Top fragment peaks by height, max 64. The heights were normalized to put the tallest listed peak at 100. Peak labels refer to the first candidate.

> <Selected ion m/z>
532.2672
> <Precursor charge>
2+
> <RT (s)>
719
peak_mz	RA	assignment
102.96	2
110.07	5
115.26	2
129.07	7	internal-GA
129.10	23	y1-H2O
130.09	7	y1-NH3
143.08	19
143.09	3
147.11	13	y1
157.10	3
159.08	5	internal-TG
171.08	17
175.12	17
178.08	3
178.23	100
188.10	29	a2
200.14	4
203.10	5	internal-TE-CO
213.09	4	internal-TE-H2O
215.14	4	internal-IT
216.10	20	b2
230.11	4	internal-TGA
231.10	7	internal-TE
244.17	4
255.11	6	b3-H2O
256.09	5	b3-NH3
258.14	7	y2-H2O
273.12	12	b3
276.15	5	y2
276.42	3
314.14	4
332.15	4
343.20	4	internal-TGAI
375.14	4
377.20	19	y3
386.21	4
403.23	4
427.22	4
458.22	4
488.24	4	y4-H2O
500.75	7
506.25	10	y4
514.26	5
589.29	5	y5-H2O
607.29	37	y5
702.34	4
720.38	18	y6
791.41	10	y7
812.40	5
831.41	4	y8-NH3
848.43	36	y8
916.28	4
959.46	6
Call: NTGAITETEK - confident, 99%
Molecular formula: C43H74N12O19; Calculated mass: 1062.5193 Da; Precursor mass error: +0.5 ppm; Intensity explained: 56%; Cleavages seen: 8 of 9; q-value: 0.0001; Order not fixed by the main ion series: N1-T2

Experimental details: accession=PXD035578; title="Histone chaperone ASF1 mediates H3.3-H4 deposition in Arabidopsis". Species of origin: Arabidopsis thaliana. The study asks whether the Arabidopsis histone chaperone ASF1 works with the HIRA (H3.3) or CAF-1 (H3.1) deposition pathway. Immunoprecipitation-mass spectrometry of tagged ASF1A and ASF1B from inflorescences identified interacting proteins, alongside genetic, chromatin and transcriptomic analyses of asf1 mutants. Digestion of the proteins employed trypsin. Dissociation method: HCD.